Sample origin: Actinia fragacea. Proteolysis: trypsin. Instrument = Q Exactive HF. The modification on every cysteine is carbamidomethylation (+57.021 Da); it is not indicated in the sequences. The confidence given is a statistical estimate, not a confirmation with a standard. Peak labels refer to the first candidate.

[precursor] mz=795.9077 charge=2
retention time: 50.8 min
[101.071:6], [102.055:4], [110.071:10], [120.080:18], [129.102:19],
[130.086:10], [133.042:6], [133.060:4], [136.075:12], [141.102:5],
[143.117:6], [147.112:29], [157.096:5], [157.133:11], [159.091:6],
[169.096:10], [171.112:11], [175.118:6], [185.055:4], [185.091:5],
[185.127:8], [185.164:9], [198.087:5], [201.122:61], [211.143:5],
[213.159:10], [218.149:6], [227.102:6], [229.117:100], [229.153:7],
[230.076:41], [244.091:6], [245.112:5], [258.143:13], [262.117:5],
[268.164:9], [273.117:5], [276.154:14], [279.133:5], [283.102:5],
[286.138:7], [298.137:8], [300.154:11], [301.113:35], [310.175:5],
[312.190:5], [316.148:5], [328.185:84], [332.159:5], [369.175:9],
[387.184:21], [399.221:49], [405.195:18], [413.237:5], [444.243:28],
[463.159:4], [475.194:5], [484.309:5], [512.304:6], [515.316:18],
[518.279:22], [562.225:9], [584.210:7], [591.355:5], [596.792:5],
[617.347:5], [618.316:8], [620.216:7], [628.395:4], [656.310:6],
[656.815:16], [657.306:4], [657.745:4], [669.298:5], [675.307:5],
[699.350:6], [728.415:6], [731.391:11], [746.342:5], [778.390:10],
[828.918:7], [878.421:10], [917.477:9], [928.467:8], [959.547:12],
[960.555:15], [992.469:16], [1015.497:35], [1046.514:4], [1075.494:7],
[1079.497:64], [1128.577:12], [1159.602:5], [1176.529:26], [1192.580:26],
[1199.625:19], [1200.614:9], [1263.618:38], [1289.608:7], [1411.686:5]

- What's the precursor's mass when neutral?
  The calculation (m/z − 1.00728) × 2 returns 1589.801 Da.

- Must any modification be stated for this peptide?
  Yes. Reportable: oxidation on M8.

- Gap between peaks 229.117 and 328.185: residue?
  With a residue mass of 99.068, valine (V) matches the gap of 99.068.

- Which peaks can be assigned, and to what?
  147.11  y1
276.15  y2
405.20  y3
518.28  y4
617.35  y5
731.39  y6
878.42  y7
992.47  y8
1079.50  y9
1192.58  y10
596.79  y10++
1263.62  y11
229.12  b2
328.19  b3
399.22  b4
512.30  b5
129.10  y1-H2O
130.09  y1-NH3
258.14  y2-H2O
387.18  y3-H2O
928.47  y8-CH4SO
1015.50  y9-CH4SO
1128.58  y10-CH4SO
1199.63  y11-CH4SO
310.18  b3-H2O
201.12  a2
484.31  a5
143.12  VA-CO internal
157.13  AL-CO internal
171.11  VA internal
185.13  AL internal
185.16  LV-CO internal
213.16  LV internal
463.16  SNM[+15.9949]N internal
475.19  NM[+15.9949]NV internal
102.06  Imm-E

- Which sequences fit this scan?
  * DLVALSNM[+15.9949]NVIEEK	0.99